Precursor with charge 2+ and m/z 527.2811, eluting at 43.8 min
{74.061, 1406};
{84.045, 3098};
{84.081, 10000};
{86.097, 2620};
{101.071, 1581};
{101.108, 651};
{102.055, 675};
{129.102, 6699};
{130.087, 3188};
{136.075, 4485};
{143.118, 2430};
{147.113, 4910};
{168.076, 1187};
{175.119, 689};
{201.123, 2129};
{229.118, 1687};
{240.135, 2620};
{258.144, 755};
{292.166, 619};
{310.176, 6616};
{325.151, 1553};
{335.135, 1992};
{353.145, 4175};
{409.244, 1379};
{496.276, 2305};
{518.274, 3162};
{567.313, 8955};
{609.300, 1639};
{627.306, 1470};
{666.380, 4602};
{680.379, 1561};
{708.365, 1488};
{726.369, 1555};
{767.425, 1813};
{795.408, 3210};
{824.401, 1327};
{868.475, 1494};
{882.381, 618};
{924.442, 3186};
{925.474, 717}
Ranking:
1) QGTTVASVYK - 0.99
Mods: none
Elemental formula: C46H76N12O16
Calculated mass: 1052.5502 Da
Mass error: -2.4 ppm
Measured neutral mass: 1052.548 Da
Peptide ends: one end was not made by the enzyme
Residues the ladder does not order: Q1-G2
Peak labels:
{74.061, 1406} (T immonium);
{84.045, 3098} (Q-NH3 immonium);
{84.081, 10000} (K-NH3 immonium);
{86.097, 2620} (?);
{101.071, 1581} (a1);
{101.108, 651} (K immonium);
{102.055, 675} (?);
{129.102, 6699} (y1-H2O);
{130.087, 3188} (y1-NH3);
{136.075, 4485} (Y immonium);
{143.118, 2430} (?);
{147.113, 4910} (y1);
{168.076, 1187} (b2-H2O);
{175.119, 689} (?);
{201.123, 2129} (int. TV);
{229.118, 1687} (?);
{240.135, 2620} (int. VAS-H2O);
{258.144, 755} (int. VAS);
{292.166, 619} (y2-H2O);
{310.176, 6616} (y2);
{325.151, 1553} (?);
{335.135, 1992} (?);
{353.145, 4175} (?);
{409.244, 1379} (y3);
{496.276, 2305} (y4);
{518.274, 3162} (parent-H2O++);
{567.313, 8955} (y5);
{609.300, 1639} (?);
{627.306, 1470} (b7-H2O);
{666.380, 4602} (y6);
{680.379, 1561} (?);
{708.365, 1488} (?);
{726.369, 1555} (?);
{767.425, 1813} (y7);
{795.408, 3210} (?);
{824.401, 1327} (?);
{868.475, 1494} (y8);
{882.381, 618} (?);
{924.442, 3186} (?);
{925.474, 717} (?)

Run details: For digestion, trypsin was used. MS used: Q Exactive Plus.